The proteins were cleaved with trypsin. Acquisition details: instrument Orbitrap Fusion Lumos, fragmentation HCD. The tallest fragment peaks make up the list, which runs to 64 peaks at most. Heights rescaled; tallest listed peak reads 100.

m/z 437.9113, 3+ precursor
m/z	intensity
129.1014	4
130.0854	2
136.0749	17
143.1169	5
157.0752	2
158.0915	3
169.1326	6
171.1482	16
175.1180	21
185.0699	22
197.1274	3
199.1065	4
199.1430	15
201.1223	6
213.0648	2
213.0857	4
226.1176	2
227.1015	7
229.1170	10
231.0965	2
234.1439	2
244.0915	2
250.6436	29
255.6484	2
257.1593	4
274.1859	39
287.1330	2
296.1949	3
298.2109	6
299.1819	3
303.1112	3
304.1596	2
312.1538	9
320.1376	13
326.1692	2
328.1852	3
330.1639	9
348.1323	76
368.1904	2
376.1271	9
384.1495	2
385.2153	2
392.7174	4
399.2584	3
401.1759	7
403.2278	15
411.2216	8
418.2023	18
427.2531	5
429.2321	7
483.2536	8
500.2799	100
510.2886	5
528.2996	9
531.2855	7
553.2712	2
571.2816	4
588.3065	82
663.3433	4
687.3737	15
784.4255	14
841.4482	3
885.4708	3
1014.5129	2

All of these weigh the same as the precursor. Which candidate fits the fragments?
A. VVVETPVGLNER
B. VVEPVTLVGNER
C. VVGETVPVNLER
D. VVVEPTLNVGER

Candidate A.

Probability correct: 99%
Interpreted peaks:
y1-NH3 158.0915
a2 171.1482
y1 175.1180
b2 199.1430
y2-NH3 287.1330
b3 298.2109
y2 304.1596
int VET-H2O 312.1538
int VVE 328.1852
int VET 330.1639
y7^2 392.7174
a4 399.2584
y3-NH3 401.1759
y3 418.2023
b4 427.2531
int VVET 429.2321
b5-H2O 510.2886
b5 528.2996
y4 531.2855
y5-NH3 571.2816
y5 588.3065
y6 687.3737
y7 784.4255
y8 885.4708
y9 1014.5129